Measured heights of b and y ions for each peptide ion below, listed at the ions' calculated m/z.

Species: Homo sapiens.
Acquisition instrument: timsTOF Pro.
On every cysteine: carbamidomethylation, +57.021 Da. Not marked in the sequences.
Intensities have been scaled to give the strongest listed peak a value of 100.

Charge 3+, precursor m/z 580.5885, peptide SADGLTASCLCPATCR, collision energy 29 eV
274.1034: 100 [b3], 507.2344: 30 [y4], 598.2545: 25 [y10^2+], 604.2872: 10 [y5], 703.3257: 47 [b8]
705.3203: 18 [y12^2+], 733.8311: 52 [y13^2+], 791.3445: 47 [y14^2+], 826.8631: 80 [y15^2+]

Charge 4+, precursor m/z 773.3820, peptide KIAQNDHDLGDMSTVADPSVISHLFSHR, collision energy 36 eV
242.1863: 19 [b2], 313.2234: 57 [b3], 398.7143: 51 [y6^2+], 399.2099: 22 [y3], 441.2820: 24 [b4]
442.2303: 31 [y7^2+], 461.7225: 29 [b8^2+], 498.7723: 20 [y8^2+], 518.2645: 16 [b9^2+], 546.2783: 32 [y4]
546.7753: 30 [b10^2+], 548.3065: 29 [y9^2+], 591.8226: 22 [y10^2+], 604.2888: 38 [b11^2+], 640.3489: 100 [y11^2+]
659.3624: 56 [y5], 669.8090: 30 [b12^2+], 670.3519: 22 [b6], 697.8624: 52 [y12^2+], 713.3250: 19 [b13^2+]
733.3810: 33 [y13^2+], 763.8488: 30 [b14^2+], 782.9152: 18 [y14^2+], 796.4213: 30 [y6], 807.4108: 11 [b7]
813.3831: 16 [b15^2+], 833.4390: 25 [y15^2+], 848.9016: 32 [b16^2+], 876.9550: 25 [y16^2+], 883.4533: 22 [y7]
906.4150: 41 [b17^2+], 922.4377: 5 [b8], 942.4753: 19 [y17^2+], 996.5374: 12 [y8], 998.4575: 25 [b19^2+]
999.9887: 15 [y18^2+], 1028.4995: 32 [y19^2+], 1035.5217: 17 [b9], 1047.9917: 35 [b20^2+], 1092.5432: 12 [b10]
1095.6058: 21 [y9], 1182.6378: 23 [y10], 1279.6906: 11 [y11], 1338.6107: 22 [b12], 1425.6427: 11 [b13]
1465.7546: 15 [y13]

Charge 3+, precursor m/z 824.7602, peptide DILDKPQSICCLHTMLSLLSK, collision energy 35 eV
229.1183: 66 [b2], 342.2024: 46 [b3], 347.2289: 50 [y3], 396.2384: 23 [y7^2+], 449.2375: 72 [b8^2+]
457.2293: 11 [b4], 460.3130: 43 [y4], 515.2917: 89 [y9^2+], 547.3450: 11 [y5], 585.3243: 21 [b5]
585.7948: 63 [b10^2+], 651.8491: 63 [y11^2+], 660.4291: 22 [y6], 682.3770: 44 [b6], 722.3522: 100 [b12^2+]
788.4064: 46 [y13^2+], 790.8816: 55 [b13^2+], 791.4695: 36 [y7], 810.4356: 29 [b7], 831.9224: 52 [y14^2+]
841.4055: 66 [b14^2+], 892.5172: 11 [y8], 897.4677: 28 [b8], 944.4781: 99 [y16^2+], 963.4677: 50 [b16^2+]
1006.9838: 42 [b17^2+], 1008.5256: 47 [y17^2+], 1029.5762: 24 [y9], 1063.5258: 24 [b18^2+], 1066.0391: 25 [y18^2+]
1163.5839: 64 [b20^2+], 1170.5824: 23 [b10]